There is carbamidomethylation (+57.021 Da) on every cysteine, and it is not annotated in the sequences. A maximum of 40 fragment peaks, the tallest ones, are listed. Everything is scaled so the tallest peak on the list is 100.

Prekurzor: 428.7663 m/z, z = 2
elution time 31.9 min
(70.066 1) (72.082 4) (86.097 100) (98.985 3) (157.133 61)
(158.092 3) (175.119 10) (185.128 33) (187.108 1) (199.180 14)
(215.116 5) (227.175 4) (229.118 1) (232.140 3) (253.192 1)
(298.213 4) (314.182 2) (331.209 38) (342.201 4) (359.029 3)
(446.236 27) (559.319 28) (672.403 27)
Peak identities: 175.119: y1 +R, 232.140: y2 +G, 331.209: y3 +V, 446.236: y4 +D, 559.319: y5 +L, 672.403: y6 +L, 185.128: b2 +AL, 298.213: b3 +L, 158.092: y1-NH3, 215.116: y2-NH3, 314.182: y3-NH3, 157.133: a2, 199.180: int. LL-CO, 227.175: int. LL, 229.118: int. LD, 342.201: int. LLD, 72.082: immonium V, 86.097: immonium L/I
Proposed peptide: ALLLDVGR - 0.99
Modifications: none
Formula: C38H69N11O11
Precursor error: +0.3 ppm
Bonds covered: 6 of 7
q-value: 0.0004
Protein match: Acyl-CoA dehydrogenase (LMXM_28_2510, E9B073)
Protein's organism: Leishmania mexicana
Order not shown by the fragments: A1-L2

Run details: The material is from Leishmania mexicana MHOM/GT/2001/U1103. Proteins were proteolysed with trypsin. Acquired on Q Exactive.